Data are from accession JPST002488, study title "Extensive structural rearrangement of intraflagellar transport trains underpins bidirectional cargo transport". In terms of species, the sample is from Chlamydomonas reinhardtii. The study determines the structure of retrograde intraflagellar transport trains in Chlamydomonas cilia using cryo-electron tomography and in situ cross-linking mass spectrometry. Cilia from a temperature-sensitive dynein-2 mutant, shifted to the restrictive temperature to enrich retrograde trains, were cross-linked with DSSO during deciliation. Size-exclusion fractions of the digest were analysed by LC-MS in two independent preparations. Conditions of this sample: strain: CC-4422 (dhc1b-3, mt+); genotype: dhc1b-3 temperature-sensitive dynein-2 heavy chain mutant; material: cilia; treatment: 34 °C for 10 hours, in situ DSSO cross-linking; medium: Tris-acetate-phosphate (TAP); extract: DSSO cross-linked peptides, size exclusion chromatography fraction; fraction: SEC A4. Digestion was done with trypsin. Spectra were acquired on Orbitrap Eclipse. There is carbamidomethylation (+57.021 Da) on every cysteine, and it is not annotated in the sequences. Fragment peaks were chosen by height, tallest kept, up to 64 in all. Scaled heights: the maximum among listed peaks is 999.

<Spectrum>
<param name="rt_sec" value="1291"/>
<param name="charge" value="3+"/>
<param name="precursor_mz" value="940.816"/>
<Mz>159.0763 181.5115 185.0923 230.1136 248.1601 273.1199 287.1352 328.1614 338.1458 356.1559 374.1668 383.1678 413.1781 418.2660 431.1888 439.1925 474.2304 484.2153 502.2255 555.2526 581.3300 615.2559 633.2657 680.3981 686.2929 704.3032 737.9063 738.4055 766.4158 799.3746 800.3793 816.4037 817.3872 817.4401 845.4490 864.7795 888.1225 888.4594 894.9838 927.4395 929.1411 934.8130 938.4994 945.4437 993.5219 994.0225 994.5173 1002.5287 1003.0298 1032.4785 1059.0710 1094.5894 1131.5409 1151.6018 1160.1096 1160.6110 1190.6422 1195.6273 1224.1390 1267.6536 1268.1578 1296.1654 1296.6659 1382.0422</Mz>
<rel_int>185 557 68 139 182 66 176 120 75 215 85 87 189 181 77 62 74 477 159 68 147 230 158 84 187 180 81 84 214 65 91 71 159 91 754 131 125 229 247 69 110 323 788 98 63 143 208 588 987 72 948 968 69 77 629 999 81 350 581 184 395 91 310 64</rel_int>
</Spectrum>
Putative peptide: TGAGSGAMALQSVGTGGARPNAVEVYGLTK, probability 0.99
Modifications: none | Calculated mass: 2819.4236 Da | Matched intensity: 88% | Backbone bonds with an ion: 19 of 29 | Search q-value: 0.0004 | Protein match: ABC transporter domain-containing protein (CHLRE_14g613950v5, A0A2K3CXF3) | Protein positions: 559-588 | Taxon: Chlamydomonas reinhardtii | Residues the ladder does not order: T1-G2, G14-T15, G17-R19, P20-E24, G27-L28, T29-K30
Peak identities:
* 248.1601 = y2
* 418.2660 = y4
* 581.3300 = y5
* 680.3981 = y6
* 1190.6422 = y11
* 737.9063 = y14 2+
* 766.4158 = y15 2+
* 845.4490 = y17 2+
* 894.9838 = y18 2+
* 938.4994 = y19 2+
* 1002.5287 = y20 2+
* 1059.0710 = y21 2+
* 1094.5894 = y22 2+
* 1160.1096 = y23 2+
* 1195.6273 = y24 2+
* 1224.1390 = y25 2+
* 1267.6536 = y26 2+
* 1296.1654 = y27 2+
* 888.1225 = y28 3+
* 159.0763 = b2
* 230.1136 = b3
* 287.1352 = b4
* 374.1668 = b5
* 431.1888 = b6
* 502.2255 = b7
* 633.2657 = b8
* 704.3032 = b9
* 817.3872 = b10
* 945.4437 = b11
* 1032.4785 = b12
* 1131.5409 = b13
* 993.5219 = y20-H2O 2+
* 994.0225 = y20-NH3 2+
* 1151.6018 = y23-NH3 2+
* 356.1559 = b5-H2O
* 413.1781 = b6-H2O
* 484.2153 = b7-H2O
* 615.2559 = b8-H2O
* 686.2929 = b9-H2O
* 799.3746 = b10-H2O
* 927.4395 = b11-H2O
* 474.2304 = a7
* 934.8130 = prec-H2O 3+
* 273.1199 = int(GAGS)
* 738.4055 = y14 2+ iso1
* 888.4594 = y28 3+ iso1
* 994.5173 = y20-NH3 2+ iso1
* 1003.0298 = y20 2+ iso1
* 1160.6110 = y23 2+ iso1
* 1268.1578 = y26 2+ iso1